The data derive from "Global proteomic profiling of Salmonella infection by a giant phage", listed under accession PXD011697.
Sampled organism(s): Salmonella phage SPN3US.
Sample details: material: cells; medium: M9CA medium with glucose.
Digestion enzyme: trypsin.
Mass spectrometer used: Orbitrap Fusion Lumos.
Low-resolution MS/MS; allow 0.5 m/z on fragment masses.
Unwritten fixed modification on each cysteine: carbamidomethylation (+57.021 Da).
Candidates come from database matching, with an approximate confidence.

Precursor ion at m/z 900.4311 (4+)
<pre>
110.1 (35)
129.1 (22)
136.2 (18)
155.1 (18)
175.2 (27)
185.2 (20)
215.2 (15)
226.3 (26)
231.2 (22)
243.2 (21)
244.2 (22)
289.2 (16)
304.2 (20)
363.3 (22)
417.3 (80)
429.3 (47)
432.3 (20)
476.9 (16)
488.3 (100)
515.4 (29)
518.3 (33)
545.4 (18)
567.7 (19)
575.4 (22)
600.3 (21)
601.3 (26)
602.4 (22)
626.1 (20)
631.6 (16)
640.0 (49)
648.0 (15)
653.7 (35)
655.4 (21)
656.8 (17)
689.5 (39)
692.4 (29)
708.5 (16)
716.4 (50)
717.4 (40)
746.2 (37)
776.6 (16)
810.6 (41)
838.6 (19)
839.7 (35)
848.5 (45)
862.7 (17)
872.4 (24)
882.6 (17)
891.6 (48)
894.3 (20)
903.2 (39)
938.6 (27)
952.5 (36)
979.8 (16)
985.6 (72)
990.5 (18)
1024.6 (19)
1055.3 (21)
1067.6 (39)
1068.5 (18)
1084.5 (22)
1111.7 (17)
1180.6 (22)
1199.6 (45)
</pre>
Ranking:
#1 DKHMTADAAAHEVIEGQATALEELDDEYLKER (0.99)
Calculated mass: 3597.6893 Da | Precursor mass error: +1.7 ppm | Share of listed intensity explained: 39% | Residues the ladder does not order: D1-K2, H3-H11, G16-Q17, T19-A20, L21-E23, D26-E27
Identified fragments: 110.1 -> immonium H; 136.2 -> immonium Y; 175.2 -> y1; 226.3 -> b2-H2O; 244.2 -> b2; 304.2 -> y2; 363.3 -> b3-H2O; 432.3 -> y3; 476.9 -> y7^2; 545.4 -> y4; 575.4 -> b11^2; 640.0 -> b12^2; 689.5 -> b13^2; 708.5 -> y5; 746.2 -> b14^2; 776.6 -> y12^2; 810.6 -> b15^2; 862.7 -> y14^2; 903.2 -> b17^2; 938.6 -> b18^2; 952.5 -> y7; 990.5 -> y17^2; 1024.6 -> b20^2; 1055.3 -> y18^2; 1067.6 -> y8; 1068.5 -> y8 isotope; 1111.7 -> y19^2; 1180.6 -> y9